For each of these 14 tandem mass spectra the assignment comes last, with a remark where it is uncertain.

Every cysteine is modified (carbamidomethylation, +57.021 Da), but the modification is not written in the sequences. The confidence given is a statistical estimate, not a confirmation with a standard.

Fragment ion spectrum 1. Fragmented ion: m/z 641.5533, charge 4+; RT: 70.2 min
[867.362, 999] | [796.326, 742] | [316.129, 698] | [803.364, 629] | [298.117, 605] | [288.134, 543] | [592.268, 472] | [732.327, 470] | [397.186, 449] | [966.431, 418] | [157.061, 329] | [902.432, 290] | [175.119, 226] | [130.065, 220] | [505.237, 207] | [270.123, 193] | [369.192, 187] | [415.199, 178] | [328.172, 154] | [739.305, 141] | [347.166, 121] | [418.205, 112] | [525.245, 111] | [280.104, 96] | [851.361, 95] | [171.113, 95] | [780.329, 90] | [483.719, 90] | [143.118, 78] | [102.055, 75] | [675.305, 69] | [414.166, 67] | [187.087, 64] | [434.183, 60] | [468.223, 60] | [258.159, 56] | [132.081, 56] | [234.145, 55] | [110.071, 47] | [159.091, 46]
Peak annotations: 234.145 (y_2+), 328.172 (b_3+), 270.123 (b_5-NH3++), 102.055 (imm. E), 110.071 (imm. H)
Leading candidate: RGNPMSEQGVHEFQTEIEM(ox)LSK
Conf.: 35%
Next best: RGNPM(ox)SEQGVHEFQTEIEMLSK, probability 25%
The site of the modification is ambiguous.

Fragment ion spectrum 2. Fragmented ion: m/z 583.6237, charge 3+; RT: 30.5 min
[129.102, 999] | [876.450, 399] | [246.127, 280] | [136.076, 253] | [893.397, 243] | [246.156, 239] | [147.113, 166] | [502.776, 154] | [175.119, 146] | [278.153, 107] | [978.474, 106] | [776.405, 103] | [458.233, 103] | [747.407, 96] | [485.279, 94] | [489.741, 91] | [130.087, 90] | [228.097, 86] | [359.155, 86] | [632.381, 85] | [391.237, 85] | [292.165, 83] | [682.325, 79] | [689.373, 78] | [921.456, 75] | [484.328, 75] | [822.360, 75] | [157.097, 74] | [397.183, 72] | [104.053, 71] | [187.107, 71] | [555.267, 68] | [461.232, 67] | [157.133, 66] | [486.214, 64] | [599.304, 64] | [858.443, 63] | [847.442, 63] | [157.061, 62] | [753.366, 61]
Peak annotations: -
Leading candidate: unknown

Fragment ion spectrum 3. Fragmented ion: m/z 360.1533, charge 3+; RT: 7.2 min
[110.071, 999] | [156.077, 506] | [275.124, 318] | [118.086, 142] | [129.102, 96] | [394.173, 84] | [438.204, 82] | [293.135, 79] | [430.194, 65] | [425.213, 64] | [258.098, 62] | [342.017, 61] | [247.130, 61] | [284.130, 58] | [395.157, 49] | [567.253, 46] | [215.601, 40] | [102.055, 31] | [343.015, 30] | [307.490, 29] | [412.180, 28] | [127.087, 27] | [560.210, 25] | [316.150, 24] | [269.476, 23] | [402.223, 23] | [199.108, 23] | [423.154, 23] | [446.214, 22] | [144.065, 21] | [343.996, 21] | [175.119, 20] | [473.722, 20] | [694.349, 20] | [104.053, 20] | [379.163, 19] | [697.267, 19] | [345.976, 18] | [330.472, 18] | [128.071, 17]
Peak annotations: -
Leading candidate: no peptide assigned

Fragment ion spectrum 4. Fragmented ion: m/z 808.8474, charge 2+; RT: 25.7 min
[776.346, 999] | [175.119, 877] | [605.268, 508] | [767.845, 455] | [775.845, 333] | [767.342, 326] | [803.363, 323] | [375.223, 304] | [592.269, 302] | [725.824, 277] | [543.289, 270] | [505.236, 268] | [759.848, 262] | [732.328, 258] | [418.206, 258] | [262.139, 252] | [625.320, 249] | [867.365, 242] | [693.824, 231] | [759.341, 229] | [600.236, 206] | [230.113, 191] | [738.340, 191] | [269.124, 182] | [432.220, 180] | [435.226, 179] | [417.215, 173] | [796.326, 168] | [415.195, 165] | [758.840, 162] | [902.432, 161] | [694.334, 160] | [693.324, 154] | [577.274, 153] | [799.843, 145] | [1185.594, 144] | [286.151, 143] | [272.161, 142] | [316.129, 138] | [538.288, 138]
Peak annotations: -
Leading candidate: not identified

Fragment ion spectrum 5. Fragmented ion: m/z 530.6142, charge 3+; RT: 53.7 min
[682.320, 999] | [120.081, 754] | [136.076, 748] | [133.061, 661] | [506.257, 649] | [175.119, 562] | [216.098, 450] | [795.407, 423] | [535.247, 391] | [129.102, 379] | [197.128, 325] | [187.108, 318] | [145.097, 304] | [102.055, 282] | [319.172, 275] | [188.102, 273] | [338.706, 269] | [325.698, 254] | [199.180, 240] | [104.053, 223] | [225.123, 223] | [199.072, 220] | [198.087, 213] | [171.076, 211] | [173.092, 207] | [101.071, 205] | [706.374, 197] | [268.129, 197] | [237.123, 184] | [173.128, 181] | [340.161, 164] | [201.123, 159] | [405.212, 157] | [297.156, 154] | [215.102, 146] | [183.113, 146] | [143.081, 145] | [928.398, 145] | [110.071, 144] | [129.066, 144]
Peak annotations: 175.119 (y_1+), 319.172 (y_3+), 535.247 (y_5+), 268.129 (y_5++), 682.320 (y_6+), 795.407 (y_7+), 215.102 (b_2+), 216.098 (y_4-NH3++), 187.108 (a_2+), 340.161 (PQN internal), 101.071 (imm. Q), 102.055 (imm. E), 120.081 (imm. F)
Leading candidate: DVKPQNIIFSEGSR
Conf.: 90%
Next best: n/a
Monoisotopic mass: 1588.8209 Da

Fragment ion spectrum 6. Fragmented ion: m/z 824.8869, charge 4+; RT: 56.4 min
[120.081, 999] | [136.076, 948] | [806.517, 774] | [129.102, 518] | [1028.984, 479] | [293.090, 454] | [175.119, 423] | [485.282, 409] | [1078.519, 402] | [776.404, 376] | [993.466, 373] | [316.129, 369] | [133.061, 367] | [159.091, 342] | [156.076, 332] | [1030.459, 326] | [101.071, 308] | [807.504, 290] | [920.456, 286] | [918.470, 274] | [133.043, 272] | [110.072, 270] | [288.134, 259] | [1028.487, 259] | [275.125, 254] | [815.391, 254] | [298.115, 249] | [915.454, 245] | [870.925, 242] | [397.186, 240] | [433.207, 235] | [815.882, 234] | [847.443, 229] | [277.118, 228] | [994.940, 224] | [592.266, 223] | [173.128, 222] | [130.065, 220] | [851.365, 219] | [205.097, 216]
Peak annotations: -
Leading candidate: unidentified

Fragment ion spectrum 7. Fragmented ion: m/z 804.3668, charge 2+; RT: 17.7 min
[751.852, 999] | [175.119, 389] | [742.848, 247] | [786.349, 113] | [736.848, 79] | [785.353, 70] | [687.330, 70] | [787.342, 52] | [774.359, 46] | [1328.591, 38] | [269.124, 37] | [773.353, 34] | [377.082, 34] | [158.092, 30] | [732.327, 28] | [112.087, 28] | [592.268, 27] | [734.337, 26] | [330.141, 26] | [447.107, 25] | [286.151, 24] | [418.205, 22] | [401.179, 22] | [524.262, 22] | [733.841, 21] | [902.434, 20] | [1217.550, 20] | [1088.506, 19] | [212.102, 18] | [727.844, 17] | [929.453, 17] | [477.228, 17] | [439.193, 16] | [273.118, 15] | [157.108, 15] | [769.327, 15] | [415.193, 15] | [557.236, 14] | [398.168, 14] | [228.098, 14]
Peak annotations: -
Leading candidate: not identified

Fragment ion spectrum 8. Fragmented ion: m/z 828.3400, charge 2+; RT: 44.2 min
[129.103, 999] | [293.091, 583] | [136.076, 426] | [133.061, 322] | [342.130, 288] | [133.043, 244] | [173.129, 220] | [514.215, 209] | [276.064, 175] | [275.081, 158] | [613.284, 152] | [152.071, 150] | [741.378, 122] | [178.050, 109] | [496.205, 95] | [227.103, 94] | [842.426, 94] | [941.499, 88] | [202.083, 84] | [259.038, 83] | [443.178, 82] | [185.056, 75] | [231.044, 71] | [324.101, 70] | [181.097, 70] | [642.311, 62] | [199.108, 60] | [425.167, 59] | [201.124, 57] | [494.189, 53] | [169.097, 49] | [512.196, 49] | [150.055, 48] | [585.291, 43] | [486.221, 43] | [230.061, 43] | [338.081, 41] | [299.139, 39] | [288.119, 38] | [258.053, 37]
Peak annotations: -
Leading candidate: unknown

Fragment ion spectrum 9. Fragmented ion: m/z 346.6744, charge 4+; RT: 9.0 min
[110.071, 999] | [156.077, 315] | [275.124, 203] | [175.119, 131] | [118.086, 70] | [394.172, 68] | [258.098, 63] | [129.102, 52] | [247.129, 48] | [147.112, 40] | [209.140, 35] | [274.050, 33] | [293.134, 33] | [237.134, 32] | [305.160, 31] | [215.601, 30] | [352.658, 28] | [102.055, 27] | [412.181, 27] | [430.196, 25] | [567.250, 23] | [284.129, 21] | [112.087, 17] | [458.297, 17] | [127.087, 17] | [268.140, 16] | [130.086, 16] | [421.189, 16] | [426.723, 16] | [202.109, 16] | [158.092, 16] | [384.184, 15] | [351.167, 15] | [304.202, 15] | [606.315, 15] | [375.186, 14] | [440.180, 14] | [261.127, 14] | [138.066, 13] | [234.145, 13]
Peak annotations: -
Leading candidate: none found

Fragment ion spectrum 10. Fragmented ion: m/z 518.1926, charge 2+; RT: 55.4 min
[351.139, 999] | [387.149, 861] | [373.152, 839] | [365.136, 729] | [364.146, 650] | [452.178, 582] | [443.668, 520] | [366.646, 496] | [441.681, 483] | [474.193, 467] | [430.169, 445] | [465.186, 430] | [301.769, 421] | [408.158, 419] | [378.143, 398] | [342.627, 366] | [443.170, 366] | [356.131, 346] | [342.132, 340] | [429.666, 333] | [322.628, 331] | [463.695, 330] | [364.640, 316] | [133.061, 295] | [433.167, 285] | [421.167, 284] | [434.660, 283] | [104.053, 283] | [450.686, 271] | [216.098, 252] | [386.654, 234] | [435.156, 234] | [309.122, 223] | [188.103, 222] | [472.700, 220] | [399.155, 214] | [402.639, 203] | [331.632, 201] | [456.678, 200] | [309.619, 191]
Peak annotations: -
Leading candidate: unknown

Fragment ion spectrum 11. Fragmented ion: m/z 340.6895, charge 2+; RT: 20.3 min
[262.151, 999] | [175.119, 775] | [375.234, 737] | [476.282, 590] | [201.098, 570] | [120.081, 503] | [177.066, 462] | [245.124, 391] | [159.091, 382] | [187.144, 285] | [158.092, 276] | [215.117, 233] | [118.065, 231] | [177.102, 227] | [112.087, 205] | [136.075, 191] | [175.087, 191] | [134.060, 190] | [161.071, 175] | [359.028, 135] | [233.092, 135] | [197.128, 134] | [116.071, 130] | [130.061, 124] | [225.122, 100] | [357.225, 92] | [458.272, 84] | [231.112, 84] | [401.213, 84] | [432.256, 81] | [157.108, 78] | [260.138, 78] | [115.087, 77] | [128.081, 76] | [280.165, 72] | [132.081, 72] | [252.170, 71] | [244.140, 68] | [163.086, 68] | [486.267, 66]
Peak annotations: 476.282 (y_5+), 458.272 (y_5-H2O+), 177.102 (a_2+), 120.081 (imm. F)
Leading candidate: FGGSKGK
Conf.: 30%
Next best: n/a

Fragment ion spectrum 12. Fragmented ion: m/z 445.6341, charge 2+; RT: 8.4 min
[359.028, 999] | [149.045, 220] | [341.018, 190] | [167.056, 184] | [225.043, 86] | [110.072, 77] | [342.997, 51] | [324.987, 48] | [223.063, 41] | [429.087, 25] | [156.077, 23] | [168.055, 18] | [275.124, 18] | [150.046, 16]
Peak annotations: -
Leading candidate: unknown

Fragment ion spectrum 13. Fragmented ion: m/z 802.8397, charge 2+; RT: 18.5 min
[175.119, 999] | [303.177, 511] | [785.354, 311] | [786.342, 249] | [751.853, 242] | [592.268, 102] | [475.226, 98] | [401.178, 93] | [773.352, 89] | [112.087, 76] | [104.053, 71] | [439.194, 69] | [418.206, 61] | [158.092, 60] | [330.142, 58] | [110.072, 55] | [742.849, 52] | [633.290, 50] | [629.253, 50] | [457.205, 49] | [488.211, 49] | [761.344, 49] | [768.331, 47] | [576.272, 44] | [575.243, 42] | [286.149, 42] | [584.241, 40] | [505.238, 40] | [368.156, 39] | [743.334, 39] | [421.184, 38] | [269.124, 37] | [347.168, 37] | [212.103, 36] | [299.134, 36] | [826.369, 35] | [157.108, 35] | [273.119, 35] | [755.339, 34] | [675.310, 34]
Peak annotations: -
Leading candidate: no peptide assigned

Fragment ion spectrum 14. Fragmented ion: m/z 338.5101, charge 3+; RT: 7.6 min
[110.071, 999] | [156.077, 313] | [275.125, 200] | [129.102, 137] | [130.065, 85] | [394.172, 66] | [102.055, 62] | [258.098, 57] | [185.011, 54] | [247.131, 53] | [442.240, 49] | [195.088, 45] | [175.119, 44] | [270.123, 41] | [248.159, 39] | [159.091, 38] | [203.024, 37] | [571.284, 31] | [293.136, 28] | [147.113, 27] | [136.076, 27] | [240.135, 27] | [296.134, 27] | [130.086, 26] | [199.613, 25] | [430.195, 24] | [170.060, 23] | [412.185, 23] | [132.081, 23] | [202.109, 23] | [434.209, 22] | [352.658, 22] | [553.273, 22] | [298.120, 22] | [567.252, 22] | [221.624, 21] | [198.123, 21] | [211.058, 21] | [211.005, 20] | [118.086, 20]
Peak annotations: 147.113 (y_1+), 248.159 (y_2+), 442.240 (y_4+), 221.624 (y_4++), 571.284 (y_5+), 434.209 (b_7++), 129.102 (y_1-H2O+), 130.086 (y_1-NH3+), 553.273 (y_5-H2O+), 240.135 (b_2-NH3+), 195.088 (GH internal), 296.134 (GHT internal), 102.055 (imm. E), 110.071 (imm. H), 159.091 (imm. W)
Leading candidate: KQWEGHTK
Conf.: 70%
Next best: n/a

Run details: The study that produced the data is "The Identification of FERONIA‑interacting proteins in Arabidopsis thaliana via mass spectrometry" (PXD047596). Sample organism: Arabidopsis thaliana. Proteolytic enzyme: trypsin. For these measurements the instrument was Q Exactive HF-X and fragmentation was done by HCD.